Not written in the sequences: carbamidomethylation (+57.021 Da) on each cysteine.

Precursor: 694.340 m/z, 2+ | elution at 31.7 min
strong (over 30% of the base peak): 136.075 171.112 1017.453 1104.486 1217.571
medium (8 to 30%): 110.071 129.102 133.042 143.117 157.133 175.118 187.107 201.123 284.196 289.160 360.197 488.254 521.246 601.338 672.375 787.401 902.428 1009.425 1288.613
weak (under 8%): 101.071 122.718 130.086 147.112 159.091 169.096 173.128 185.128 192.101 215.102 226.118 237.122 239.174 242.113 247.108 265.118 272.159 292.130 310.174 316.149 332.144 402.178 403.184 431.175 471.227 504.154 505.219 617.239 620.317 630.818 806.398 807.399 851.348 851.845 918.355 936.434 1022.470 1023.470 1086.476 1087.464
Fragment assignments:
101.071,Q immonium
143.117,a2
157.133,internal AL-CO
171.112,b2
173.128,internal LS-CO
175.118,y1
185.128,internal AL
201.123,internal LS
272.159,internal ALS
284.196,b3
289.160,y2
316.149,internal LSD
360.197,y3
431.175,internal LSDD
471.227,y4-NH3
488.254,y4
601.338,y5
672.375,y6
787.401,y7
902.428,y8
1017.453,y9
1086.476,y10-H2O
1087.464,y10-NH3
1104.486,y10
1217.571,y11
1288.613,y12
Putative IDs:
  VALSDDDALQANR (confidence 99%)
Modified residues: none
Molecular formula: C56H94N18O23
Calculated monoisotopic mass: 1386.6739 Da
Explained intensity: 67%
Bonds covered: 12 of 12
Protein match: Metalloendopeptidase (LOC116303691, A0A6P8IRY5)
Location: 245-257

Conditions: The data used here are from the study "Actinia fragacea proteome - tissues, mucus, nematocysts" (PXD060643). The analysed material came from Actinia fragacea. Recorded for this sample: extract: SDT buffer protein extract, trypsin digest. Digestion of the proteins employed trypsin. Run on Q Exactive HF, fragmented with HCD.